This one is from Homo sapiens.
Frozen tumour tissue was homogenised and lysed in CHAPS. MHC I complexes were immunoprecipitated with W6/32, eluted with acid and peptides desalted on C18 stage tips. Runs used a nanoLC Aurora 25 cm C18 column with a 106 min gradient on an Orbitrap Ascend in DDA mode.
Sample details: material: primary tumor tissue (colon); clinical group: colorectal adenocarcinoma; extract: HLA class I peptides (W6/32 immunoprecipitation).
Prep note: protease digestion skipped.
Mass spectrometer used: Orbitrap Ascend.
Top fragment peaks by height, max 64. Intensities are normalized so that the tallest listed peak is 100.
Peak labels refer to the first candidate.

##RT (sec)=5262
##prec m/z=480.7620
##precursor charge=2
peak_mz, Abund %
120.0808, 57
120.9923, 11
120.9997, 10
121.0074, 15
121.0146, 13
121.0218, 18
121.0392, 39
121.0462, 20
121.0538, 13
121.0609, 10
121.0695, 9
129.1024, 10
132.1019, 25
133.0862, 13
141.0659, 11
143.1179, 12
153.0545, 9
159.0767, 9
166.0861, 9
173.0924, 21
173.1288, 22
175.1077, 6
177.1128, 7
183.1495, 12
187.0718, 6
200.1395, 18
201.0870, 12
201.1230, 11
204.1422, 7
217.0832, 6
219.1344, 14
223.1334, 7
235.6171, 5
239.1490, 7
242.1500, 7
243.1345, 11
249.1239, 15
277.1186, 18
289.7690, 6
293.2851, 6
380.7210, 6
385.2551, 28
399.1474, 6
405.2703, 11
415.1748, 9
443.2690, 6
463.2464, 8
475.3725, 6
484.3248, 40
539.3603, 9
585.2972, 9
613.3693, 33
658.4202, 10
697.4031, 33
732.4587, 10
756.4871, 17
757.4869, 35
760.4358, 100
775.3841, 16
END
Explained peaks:
ion	m/z
y1	132.1019
y3	385.2551
y4	484.3248
y5	613.3693
y6	760.4358
y6 2+	380.7210
b2	201.0870
a2	173.0924
imm(F)	120.0808
Proposed sequence: AEFEVPRL
Confidence in the match: 99%
Elemental formula: C44H69N11O13; Calculated monoisotopic mass: 959.5076 Da; Precursor mass error: +1.9 ppm; Bond coverage: 5 of 7; Protein match: Tyrosine-protein kinase receptor Tie-1 (TIE1, P35590); Measured neutral mass: 959.509 Da